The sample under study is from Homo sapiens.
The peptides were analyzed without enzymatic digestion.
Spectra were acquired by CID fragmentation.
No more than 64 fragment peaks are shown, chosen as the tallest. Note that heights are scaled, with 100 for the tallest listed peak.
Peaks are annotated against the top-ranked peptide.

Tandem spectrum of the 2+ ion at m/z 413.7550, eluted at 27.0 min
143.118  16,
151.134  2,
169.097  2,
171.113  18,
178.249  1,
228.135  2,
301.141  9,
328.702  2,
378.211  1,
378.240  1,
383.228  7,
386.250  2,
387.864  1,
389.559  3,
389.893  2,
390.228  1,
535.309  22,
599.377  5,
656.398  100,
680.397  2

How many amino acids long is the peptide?
Length: 8 residues.

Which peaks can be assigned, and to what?
y5 = 599.377, y6 +G = 656.398, y6++ = 328.702, y7++ +V = 378.240, b2 +AV = 171.113, b3 +G = 228.135, b7 = 680.397, a2 = 143.118

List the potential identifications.
AVGPIIEK [99%]

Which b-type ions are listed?
b2, b3 and b7.

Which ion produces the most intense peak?
m/z 656.398: y6, the last 6 residues (GPIIEK), charge 1+.

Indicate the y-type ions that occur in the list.
y5, y6 and y7.

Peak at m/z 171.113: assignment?
Peak at m/z 171.113, assigned b2: the first 2 residues (AV), charge 1+.